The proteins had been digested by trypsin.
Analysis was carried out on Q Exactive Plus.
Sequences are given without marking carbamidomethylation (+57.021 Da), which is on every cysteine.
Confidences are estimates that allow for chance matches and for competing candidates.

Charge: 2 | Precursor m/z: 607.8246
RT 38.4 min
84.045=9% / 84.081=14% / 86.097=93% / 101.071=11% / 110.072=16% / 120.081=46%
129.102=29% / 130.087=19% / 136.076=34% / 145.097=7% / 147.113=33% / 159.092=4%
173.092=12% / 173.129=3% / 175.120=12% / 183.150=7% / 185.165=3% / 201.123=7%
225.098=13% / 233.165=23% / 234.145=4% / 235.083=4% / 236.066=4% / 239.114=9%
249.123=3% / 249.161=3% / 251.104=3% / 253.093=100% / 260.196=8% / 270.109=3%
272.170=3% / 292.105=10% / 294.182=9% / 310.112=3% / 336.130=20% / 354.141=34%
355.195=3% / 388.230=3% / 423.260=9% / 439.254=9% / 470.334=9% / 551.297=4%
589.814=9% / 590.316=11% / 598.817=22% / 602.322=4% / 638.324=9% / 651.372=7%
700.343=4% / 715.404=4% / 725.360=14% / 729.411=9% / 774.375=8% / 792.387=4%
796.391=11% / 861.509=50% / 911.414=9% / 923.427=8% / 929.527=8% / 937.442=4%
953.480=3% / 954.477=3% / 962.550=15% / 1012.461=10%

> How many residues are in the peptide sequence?
Peptide length = 10 residues.

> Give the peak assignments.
[(147.11, "y1"), (260.20, "y2"), (423.26, "y3"), (651.37, "y5"), (861.51, "y7"), (962.55, "y8"), (253.09, "b2"), (354.14, "b3"), (792.39, "b7"), (129.10, "y1-H2O"), (130.09, "y1-NH3"), (235.08, "b2-H2O"), (336.13, "b3-H2O"), (774.38, "b7-H2O"), (937.44, "b8-H2O"), (225.10, "a2"), (598.82, "p-H2O^2"), (239.11, "internal HT"), (439.25, "internal PLLD"), (602.32, "internal PLLDY"), (715.40, "internal PLLDYL"), (84.08, "immonium K-NH3"), (86.10, "immonium L/I"), (110.07, "immonium H"), (136.08, "immonium Y")]

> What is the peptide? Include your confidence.
  DHTPLLDYLK: 0.99

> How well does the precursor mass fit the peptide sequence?
Calculated m/z 607.8244 implies an error of +0.3 ppm.

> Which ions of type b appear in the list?
b2, b3 and b7.